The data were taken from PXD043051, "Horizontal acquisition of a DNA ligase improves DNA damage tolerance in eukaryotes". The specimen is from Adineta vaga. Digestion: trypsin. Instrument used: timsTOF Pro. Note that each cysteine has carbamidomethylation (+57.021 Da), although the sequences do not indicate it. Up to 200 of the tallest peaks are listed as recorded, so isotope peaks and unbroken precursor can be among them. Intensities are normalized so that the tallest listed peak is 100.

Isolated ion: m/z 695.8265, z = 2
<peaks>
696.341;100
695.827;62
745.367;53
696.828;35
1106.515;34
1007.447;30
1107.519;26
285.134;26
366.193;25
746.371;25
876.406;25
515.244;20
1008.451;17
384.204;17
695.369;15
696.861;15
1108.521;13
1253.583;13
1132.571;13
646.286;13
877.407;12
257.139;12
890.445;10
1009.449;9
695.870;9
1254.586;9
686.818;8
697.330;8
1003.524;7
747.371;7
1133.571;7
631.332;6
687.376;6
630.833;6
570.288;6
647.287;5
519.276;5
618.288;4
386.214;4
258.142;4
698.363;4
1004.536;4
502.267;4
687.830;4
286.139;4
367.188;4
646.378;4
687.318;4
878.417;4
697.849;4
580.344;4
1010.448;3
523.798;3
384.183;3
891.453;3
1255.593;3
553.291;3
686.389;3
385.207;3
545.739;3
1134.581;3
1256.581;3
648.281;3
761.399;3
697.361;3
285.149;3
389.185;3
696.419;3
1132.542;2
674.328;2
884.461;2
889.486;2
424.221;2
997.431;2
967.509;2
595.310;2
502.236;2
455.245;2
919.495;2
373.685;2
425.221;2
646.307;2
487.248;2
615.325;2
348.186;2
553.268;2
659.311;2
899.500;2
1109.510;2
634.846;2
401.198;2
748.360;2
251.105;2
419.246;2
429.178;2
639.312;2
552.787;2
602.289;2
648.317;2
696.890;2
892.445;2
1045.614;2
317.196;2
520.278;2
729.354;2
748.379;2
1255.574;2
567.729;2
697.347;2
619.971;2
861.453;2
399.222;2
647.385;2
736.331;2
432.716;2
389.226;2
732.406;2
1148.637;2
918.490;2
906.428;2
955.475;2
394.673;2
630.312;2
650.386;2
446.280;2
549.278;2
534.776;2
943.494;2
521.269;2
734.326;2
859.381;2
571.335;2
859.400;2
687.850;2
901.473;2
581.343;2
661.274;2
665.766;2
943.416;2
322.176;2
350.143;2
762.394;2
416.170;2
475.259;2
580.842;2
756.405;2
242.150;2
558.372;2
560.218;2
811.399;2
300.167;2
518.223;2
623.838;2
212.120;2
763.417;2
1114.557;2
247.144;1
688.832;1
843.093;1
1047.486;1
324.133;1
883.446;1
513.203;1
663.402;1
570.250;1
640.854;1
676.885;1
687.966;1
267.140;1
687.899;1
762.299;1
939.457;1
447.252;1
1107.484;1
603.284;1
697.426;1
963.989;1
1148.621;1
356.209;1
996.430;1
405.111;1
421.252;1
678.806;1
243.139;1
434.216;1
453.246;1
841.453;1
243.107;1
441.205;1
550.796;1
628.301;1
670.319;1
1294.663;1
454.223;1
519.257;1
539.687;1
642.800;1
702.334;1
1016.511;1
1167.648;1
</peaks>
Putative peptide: HFVMMPEAMAAR
Confidence: firm, 99%
PTMs: none | Formula: C60H95N17O15S3 | Monoisotopic mass: 1389.6356 Da | Precursor mass error: +2.1 ppm | Bond coverage: 9 of 11 | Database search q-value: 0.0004 | Residues the ladder does not order: A10-R12
Ion assignments: 695.827 is parent(2+) | 745.367 is y7 | 1106.515 is y10 | 1007.447 is y9 | 1107.519 is y10 M+1 | 285.134 is b2 | 366.193 is b3-18 | 746.371 is y7 M+1 | 876.406 is y8 | 515.244 is b4 | 1008.451 is y9 M+1 | 384.204 is b3 | 1108.521 is y10 M+2 | 1253.583 is y11 | 646.286 is b5 | 877.407 is y8 M+1 | 257.139 is a2 | 1009.449 is y9 M+2 | 1254.586 is y11 M+1 | 686.818 is parent-18(2+) | 747.371 is y7 M+2 | 647.287 is b5 M+1 | 519.276 is y5 | 618.288 is y11-18(2+) | 258.142 is a2 M+1 | 286.139 is b2 M+1 | 687.318 is parent-18(2+) M+1 | 878.417 is y8 M+2 | 1010.448 is y9 M+3 | 1255.593 is y11 M+2 | 385.207 is b3 M+1 | 487.248 is a4 | 429.178 is MPEA internal | 648.317 is y6 | 317.196 is y3 | 520.278 is y5 M+1 | 748.379 is y7 M+3 | 630.312 is y6-18 | 859.381 is y8-17 | 943.416 is b8 | 300.167 is y3-17 | 247.144 is FV internal | 356.209 is a3
Probable second peptide in the scan: MKELEDNLLMR/2 at m/z 696.36, with 389.185 is b3 | 419.246 is y3 | 502.267 is b4 | 761.399 is y6 | 890.445 is y7 | 1003.524 is y8 | 1132.571 is y9